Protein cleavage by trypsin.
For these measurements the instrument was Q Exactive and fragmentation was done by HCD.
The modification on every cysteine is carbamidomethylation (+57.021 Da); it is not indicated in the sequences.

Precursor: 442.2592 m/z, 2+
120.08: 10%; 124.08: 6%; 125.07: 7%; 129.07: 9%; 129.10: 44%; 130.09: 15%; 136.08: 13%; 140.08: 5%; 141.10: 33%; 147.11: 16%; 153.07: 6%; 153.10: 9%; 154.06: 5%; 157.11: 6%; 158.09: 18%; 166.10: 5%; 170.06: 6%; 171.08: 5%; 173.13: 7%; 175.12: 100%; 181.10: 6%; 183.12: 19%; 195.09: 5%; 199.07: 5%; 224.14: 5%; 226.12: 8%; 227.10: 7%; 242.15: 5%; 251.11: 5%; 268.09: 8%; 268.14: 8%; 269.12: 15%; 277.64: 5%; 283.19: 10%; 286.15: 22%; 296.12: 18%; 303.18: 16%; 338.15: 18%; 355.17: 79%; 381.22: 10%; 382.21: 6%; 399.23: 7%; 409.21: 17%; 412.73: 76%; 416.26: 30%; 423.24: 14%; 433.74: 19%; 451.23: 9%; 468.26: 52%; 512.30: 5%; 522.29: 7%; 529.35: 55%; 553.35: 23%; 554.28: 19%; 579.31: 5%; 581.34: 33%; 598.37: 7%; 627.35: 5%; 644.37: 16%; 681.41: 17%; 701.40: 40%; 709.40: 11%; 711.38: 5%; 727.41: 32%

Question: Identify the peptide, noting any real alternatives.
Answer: [Delta:H(2)C(2)]-RGDIIQR [highly likely, 90%]

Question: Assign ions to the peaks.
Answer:
- y1, 175.12
- y2, 303.18
- y3, 416.26
- y4, 529.35
- y5, 644.37
- y6, 701.40
- b1, 183.12
- b3, 355.17
- b4, 468.26
- b5, 581.34
- b6, 709.40
- y1-H2O, 157.11
- y1-NH3, 158.09
- y2-NH3, 286.15
- y3-NH3, 399.23
- b3-NH3, 338.15
- b4-NH3, 451.23
- b4-NH3++, 226.12
- a5, 553.35
- a6, 681.41
- precursor-NH3++, 433.74
- int. IQ, 242.15

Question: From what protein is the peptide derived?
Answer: TldD/PmbA family protein (TDE_2406, Q73JL2), residues 182 to 188.

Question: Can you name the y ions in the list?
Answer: y1, y2, y3, y4, y5 and y6.